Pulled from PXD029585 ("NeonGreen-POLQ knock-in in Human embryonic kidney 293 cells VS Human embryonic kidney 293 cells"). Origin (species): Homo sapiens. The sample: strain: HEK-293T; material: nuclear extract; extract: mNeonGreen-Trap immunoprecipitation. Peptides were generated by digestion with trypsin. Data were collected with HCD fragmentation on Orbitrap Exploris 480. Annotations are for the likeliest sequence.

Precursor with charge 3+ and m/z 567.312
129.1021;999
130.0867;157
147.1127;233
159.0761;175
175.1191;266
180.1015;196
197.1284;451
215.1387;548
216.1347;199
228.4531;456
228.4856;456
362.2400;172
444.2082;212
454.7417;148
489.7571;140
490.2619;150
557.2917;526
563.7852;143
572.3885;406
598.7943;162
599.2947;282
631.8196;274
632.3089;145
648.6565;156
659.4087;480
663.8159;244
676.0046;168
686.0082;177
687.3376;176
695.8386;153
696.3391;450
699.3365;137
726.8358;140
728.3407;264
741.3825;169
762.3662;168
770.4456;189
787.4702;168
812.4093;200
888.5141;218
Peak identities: 147.1127 y1 +K, 362.2400 y3 +SK, 659.4087 y6 +SPI, 787.4702 y7 +Q, 888.5141 y8 +T, 444.2082 b4, 557.2917 b5 +I, 741.3825 b7 +PS, 812.4093 b8 +A, 129.1021 y1-H2O, 130.0867 y1-NH3, 770.4456 y7-NH3, 159.0761 a2
Rank 1: DAKEIPSATQSPISKK
ID confidence: confident
Competing matches: none found
Modifications: none | Molecular formula: C73H126N20O26 | Calculated monoisotopic mass: 1698.9152 Da | Explained intensity: 37% | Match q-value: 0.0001 | Residues whose order the peaks leave open: D1-E4, P6-S7, S11-I13, S14-K15